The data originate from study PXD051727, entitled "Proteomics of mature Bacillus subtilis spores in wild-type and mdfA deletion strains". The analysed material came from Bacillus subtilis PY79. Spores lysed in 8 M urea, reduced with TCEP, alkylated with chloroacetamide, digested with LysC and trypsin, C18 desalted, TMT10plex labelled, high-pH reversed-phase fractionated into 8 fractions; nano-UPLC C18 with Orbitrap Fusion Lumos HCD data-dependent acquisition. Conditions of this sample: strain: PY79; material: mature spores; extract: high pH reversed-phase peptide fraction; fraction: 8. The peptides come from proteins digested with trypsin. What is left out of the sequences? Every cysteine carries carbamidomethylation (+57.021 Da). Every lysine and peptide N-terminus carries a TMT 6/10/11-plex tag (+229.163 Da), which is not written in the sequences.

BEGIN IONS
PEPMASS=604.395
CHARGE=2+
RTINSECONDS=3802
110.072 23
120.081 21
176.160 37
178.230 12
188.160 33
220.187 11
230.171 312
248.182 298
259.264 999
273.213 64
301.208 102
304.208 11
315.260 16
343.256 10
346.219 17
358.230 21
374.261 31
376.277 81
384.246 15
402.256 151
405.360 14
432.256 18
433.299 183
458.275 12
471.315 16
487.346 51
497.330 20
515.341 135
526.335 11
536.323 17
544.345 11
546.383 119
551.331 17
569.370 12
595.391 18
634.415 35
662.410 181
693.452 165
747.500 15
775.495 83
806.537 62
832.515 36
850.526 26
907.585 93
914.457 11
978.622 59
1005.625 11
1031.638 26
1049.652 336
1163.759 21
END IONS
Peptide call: ATIFLGK
ID confidence: 99%
Mods: only the fixed ones; Formula: C52[13C]8H100N10[15N]2O13; Calculated monoisotopic mass: 1206.7742 Da; Share of listed intensity explained: 48%; Bond coverage: 6 of 6; Species: Bacillus subtilis
Ions assigned:
ion	m/z
immonium F	120.081
intact tag	230.171
a(1)	273.213
b(1)	301.208
a(2)	374.261
y(1)	376.277
b(2)-H2O	384.246
b(2)	402.256
y(2)	433.299
a(3)	487.346
b(3)-H2O	497.330
b(3)	515.341
y(3)	546.383
parent-H2O²⁺	595.391
a(4)	634.415
b(4)	662.410
y(4)	693.452
a(5)	747.500
b(5)	775.495
y(5)	806.537
b(6)	832.515
y(6)	907.585